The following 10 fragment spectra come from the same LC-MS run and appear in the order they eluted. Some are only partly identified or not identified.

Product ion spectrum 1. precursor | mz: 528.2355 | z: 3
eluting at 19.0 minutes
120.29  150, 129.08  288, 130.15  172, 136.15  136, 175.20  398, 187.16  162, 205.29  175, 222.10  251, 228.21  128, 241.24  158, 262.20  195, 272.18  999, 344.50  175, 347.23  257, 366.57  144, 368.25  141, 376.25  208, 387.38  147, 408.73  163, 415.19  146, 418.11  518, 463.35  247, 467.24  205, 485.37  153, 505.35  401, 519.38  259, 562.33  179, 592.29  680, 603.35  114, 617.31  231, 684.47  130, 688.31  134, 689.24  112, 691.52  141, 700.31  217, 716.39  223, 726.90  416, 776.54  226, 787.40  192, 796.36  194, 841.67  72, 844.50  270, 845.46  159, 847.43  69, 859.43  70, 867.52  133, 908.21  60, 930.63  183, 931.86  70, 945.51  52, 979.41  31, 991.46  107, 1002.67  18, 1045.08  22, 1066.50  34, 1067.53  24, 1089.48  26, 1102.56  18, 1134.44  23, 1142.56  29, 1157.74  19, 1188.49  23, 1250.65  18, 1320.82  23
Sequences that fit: no reliable match

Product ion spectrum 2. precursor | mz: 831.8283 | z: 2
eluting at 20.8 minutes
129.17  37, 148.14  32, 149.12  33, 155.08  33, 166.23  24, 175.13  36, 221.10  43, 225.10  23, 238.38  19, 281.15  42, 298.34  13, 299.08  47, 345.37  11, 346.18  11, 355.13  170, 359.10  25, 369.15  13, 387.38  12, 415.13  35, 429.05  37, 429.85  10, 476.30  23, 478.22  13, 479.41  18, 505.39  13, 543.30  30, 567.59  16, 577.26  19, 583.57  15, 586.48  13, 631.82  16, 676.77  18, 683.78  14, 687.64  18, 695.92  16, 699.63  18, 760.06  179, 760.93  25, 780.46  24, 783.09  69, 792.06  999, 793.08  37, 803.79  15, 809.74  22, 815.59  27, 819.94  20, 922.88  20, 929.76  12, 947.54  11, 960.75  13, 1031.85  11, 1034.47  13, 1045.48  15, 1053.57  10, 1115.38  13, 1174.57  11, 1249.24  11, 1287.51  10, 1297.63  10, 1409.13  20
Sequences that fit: none found

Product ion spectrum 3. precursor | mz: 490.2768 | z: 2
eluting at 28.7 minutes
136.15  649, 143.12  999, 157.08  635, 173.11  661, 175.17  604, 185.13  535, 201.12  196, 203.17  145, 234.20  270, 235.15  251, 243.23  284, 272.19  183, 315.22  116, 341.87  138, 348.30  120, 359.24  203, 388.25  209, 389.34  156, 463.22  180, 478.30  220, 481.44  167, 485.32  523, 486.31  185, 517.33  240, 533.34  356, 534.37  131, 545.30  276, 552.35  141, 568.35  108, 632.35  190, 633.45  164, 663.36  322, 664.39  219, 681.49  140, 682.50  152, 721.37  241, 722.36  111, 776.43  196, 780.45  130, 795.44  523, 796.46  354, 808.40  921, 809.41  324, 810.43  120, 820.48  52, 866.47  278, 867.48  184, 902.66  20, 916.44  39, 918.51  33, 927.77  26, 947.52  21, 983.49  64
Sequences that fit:
- FSLDAVSLK	50%
- none of these	50%
Annotated peaks: 517.33 -> y5+ | 632.35 -> y6+ | 348.30 -> b3+ | 463.22 -> b4+ | 243.23 -> y2-NH3+ | 481.44 -> precursor-H2O++

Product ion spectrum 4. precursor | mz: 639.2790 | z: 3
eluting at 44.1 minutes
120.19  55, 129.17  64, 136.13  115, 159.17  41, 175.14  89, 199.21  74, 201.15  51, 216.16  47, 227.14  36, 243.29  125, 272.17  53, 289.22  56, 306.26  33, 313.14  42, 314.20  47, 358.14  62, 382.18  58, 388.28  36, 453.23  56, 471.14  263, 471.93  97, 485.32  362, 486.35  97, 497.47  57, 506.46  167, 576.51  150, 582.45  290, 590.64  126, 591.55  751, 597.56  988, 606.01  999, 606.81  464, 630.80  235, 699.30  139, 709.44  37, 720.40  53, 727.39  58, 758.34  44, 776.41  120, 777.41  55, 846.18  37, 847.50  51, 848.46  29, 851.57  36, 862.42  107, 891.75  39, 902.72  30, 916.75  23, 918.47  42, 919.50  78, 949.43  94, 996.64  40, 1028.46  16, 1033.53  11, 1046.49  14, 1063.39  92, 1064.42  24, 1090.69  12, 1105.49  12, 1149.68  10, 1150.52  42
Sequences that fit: no confident match

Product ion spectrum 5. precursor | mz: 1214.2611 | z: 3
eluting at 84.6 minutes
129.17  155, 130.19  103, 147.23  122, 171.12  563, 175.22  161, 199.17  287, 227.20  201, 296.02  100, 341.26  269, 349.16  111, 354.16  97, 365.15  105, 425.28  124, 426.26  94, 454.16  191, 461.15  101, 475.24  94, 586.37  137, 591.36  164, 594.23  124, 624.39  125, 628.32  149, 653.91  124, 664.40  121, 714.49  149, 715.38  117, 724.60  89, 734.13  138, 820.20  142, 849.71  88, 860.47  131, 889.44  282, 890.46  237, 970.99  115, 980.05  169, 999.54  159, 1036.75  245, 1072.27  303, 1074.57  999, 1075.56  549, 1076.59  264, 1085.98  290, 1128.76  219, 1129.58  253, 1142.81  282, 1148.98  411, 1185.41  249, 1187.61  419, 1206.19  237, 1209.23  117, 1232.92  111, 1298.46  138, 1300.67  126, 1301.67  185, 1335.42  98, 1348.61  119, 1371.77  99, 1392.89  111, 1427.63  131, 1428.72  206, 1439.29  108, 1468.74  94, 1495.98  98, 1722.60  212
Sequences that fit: unidentified

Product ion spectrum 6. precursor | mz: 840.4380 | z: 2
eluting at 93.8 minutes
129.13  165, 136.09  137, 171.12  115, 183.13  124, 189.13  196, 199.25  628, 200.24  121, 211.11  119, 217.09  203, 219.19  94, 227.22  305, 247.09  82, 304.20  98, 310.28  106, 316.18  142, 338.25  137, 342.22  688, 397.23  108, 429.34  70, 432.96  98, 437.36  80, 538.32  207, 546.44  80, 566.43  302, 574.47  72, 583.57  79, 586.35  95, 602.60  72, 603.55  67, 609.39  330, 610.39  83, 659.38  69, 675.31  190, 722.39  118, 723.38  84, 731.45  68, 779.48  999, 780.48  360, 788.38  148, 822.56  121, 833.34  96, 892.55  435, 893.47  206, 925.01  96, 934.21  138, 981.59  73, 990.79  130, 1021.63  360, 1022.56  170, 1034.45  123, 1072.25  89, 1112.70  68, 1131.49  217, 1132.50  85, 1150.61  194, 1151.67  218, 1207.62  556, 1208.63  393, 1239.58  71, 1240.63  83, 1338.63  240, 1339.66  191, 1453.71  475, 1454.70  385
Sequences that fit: not identified

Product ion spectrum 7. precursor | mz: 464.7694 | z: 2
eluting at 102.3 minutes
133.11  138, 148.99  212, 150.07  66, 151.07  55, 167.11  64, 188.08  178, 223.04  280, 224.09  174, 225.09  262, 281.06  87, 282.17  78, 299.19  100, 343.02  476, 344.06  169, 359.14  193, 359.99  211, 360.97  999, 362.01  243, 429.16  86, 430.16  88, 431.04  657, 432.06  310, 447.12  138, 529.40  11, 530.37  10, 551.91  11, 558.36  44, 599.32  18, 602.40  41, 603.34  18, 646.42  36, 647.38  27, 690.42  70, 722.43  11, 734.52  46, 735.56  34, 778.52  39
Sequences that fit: unassigned

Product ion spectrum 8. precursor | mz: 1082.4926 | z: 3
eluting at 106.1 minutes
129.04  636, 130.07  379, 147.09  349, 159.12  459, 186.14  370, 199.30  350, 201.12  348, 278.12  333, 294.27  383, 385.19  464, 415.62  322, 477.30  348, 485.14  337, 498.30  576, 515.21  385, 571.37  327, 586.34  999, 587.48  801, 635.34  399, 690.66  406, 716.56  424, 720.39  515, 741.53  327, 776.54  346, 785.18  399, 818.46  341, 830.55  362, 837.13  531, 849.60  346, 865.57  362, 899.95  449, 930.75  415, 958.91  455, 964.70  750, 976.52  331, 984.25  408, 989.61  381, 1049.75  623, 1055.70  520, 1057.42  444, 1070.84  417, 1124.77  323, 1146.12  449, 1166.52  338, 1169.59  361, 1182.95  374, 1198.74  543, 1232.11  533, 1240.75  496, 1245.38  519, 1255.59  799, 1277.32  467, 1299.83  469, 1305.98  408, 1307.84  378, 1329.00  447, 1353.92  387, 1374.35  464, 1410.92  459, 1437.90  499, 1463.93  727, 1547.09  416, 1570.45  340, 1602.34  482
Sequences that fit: no confident match

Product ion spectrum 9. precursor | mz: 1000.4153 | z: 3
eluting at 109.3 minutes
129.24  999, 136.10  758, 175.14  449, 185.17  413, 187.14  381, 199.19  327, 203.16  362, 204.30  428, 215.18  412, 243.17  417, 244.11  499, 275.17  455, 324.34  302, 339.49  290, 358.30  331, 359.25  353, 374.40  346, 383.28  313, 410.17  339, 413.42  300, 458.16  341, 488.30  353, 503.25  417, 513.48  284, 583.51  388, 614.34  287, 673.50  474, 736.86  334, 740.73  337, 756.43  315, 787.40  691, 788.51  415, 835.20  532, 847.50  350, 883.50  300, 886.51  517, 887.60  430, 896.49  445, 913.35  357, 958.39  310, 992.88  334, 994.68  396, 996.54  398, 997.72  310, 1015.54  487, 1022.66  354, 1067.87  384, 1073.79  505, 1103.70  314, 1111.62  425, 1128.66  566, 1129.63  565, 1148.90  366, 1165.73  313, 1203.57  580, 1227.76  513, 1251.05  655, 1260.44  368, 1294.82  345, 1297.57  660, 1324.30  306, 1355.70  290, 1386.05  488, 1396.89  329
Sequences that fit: no peptide assigned

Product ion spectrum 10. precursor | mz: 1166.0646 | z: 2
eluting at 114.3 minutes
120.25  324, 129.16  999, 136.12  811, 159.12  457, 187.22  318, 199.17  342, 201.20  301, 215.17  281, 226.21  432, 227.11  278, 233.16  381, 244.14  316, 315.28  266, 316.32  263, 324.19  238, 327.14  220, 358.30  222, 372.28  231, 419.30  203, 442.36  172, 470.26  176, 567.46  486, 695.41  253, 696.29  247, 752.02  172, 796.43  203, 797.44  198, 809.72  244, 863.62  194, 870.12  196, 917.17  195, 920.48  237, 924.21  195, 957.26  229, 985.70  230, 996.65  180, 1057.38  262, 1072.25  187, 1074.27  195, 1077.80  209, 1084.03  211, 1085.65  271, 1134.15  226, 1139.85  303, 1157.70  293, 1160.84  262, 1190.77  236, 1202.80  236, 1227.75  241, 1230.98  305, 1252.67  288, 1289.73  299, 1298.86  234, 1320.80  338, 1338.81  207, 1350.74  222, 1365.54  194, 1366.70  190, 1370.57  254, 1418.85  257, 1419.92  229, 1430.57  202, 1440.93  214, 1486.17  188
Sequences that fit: none found

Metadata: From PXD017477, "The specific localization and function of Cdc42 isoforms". The biological source of the sample is Homo sapiens. Conditions of this sample: strain: HEK; material: cell lysate; extract: GFP-Trap immunoprecipitation, on-bead trypsin/LysC digest; time: 2 days after transfection. Cleavage enzyme: trypsin. Instrument = Orbitrap Fusion; fragmentation = HCD. MS2 resolution: low (0.5 m/z tolerance).